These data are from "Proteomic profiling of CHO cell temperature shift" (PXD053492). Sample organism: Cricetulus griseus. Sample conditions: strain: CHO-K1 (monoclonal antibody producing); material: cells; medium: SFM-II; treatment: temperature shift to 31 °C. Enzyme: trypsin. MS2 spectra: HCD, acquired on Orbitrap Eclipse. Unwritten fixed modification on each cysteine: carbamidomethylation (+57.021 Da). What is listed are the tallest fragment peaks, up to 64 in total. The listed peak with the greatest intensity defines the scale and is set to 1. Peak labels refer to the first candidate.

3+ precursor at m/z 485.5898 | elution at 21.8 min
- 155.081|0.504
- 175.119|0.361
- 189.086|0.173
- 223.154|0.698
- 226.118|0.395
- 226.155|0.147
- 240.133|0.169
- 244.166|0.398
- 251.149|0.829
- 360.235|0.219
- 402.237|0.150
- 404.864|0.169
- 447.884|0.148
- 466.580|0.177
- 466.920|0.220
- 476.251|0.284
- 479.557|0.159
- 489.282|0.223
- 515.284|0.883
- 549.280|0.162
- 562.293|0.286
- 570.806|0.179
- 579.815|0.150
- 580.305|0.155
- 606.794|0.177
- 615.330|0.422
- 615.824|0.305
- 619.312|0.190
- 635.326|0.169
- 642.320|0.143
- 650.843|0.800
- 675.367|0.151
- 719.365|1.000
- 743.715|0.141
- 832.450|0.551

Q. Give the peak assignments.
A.
155.081 b2
226.118 b3
240.133 internal PAA
360.235 y3
402.237 y7^2
466.580 y13^3
515.284 y9^2
562.293 y5
570.806 y10-18^2
579.815 y10^2
615.330 y11^2
642.320 y12-17^2
650.843 y12^2
675.367 y6

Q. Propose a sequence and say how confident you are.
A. GPAAEPEKLSDGRK [99%]